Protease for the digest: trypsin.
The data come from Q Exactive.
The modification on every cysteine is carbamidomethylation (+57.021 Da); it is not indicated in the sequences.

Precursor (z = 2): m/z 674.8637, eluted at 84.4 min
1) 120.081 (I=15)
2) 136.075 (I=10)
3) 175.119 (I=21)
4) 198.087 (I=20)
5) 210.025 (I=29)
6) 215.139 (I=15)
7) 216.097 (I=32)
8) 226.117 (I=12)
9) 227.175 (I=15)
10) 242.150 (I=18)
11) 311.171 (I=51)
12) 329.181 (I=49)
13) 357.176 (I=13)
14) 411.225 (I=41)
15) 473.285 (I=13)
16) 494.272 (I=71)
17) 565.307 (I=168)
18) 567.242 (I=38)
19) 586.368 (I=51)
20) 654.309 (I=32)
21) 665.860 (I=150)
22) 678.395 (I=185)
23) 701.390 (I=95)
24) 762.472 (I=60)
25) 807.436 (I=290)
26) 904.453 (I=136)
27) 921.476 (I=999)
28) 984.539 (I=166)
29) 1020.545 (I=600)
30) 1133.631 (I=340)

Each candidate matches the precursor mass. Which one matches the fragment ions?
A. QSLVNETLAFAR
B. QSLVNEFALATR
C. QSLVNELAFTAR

Answer: C
Count of matched b and y ions: 8 for A, 8 for B and 10 for C.

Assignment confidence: 99%
Ions assigned:
  175.119 y1
  494.272 y4
  565.307 y5
  678.395 y6
  807.436 y7
  921.476 y8
  1020.545 y9
  1133.631 y10
  216.097 b2
  329.181 b3
  904.453 y8-NH3
  198.087 b2-H2O
  311.171 b3-H2O
  411.225 b4-NH3
  654.309 b6-NH3
  665.860 p-H2O 2+
  357.176 int(NEL)
  120.081 Imm-F